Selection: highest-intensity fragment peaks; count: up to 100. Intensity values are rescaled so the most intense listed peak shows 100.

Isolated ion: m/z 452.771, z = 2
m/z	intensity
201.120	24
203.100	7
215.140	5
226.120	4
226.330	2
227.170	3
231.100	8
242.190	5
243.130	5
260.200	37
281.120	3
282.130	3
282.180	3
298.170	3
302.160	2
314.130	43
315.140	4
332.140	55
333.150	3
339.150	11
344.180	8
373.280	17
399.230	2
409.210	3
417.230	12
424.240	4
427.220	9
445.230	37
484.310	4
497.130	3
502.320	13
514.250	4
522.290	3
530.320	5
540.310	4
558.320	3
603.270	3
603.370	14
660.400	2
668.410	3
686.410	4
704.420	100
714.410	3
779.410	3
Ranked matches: {"SITTEILK": "very strong, 99%"}
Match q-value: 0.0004; Specificity: one end was not made by the enzyme
Fragment annotation:
b2	201.120
int TT	203.100
int IT	215.140
y2	260.200
int TEI	344.180
y3	373.280
int ITTE	445.230
y4-18	484.310
y4	502.320
b5-18	514.250
y5	603.370
y6-18	686.410
y6	704.420

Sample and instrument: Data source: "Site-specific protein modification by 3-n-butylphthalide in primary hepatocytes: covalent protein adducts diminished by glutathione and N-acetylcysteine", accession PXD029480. The biological source of the sample is Rattus norvegicus. The protease here was trypsin. The mass spectrometer was Q Exactive HF-X.